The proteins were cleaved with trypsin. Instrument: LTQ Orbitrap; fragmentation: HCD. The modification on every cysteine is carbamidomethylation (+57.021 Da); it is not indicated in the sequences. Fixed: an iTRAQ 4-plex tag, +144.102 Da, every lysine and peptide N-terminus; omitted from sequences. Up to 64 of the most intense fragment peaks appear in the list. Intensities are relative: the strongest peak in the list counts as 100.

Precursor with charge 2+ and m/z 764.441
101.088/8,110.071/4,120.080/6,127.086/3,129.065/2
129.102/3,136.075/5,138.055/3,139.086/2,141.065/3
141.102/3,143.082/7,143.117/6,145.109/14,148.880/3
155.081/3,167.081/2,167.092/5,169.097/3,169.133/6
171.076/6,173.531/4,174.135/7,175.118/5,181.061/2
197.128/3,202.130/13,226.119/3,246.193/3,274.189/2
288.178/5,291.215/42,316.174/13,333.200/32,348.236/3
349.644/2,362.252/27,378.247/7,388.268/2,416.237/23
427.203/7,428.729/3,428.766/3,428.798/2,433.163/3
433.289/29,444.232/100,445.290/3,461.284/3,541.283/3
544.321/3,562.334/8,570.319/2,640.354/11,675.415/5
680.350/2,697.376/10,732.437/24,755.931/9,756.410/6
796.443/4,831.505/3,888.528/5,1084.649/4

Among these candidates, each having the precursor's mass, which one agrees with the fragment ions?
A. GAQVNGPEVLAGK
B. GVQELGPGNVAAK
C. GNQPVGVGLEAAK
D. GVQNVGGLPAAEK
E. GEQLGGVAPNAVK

Best fit: C

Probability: 99%
Peak annotations:
143.082	internal AA
145.109	cleaved tag
169.133	internal PV-CO
174.135	a1
197.128	internal PV
202.130	b1
226.119	internal QP
274.189	y1-NH3
288.178	a2
291.215	y1
316.174	b2
362.252	y2
416.237	a3
427.203	b3-NH3
433.289	y3
444.232	b3
541.283	b4
544.321	y4-H2O
562.334	y4
640.354	b5
675.415	y5
680.350	b6-NH3
697.376	b6
732.437	y6
755.931	parent-NH3(2+)
796.443	b7
831.505	y7
888.528	y8
1084.649	y10